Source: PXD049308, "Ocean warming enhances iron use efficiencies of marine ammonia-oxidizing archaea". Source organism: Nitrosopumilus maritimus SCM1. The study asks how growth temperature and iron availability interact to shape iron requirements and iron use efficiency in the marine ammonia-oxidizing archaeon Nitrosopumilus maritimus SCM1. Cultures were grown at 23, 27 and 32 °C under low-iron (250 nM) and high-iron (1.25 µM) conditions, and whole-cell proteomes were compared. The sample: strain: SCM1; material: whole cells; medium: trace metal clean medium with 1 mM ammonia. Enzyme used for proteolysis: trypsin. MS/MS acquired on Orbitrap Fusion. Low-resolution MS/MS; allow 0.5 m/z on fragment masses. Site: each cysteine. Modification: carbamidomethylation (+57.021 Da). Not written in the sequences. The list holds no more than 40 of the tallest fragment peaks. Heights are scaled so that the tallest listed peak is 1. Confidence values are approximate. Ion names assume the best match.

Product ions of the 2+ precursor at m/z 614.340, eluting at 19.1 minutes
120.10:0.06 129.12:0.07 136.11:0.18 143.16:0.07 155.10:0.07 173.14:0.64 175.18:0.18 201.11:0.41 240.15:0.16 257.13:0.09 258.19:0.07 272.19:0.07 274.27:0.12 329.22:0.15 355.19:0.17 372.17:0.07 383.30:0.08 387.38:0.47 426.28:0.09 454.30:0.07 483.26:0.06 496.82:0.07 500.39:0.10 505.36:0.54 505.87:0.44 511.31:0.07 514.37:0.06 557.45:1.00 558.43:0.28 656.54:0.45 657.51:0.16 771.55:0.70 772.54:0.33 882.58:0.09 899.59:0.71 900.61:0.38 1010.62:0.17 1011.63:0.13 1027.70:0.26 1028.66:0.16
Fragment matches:
y_1 175.18
y_2 274.27
y_3 387.38
y_4 500.39
y_5 557.45
y_6 656.54
y_7 771.55
y_8 899.59
y_9 1027.70
y_9^2+ 514.37
b_2 201.11
b_3 329.22
y_2-17 257.13
y_4-17 483.26
y_8-17 882.58
y_9-17 1010.62
a_2 173.14
y_5 M+1 558.43
y_6 M+1 657.51
y_7 M+1 772.54
y_8 M+1 900.61
y_9-17 M+1 1011.63
y_9 M+1 1028.66
Call: AEQQDVGILVR
Estimated confidence: 99%
Modified residues: none; Monoisotopic mass: 1226.6619 Da; Explained intensity: 75%; Cleavages seen: 9 of 10; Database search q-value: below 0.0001; Protein match: Aldo/keto reductase (Nmar_0514, A9A1Z7); Position in protein: 203-213; Species: Nitrosopumilus maritimus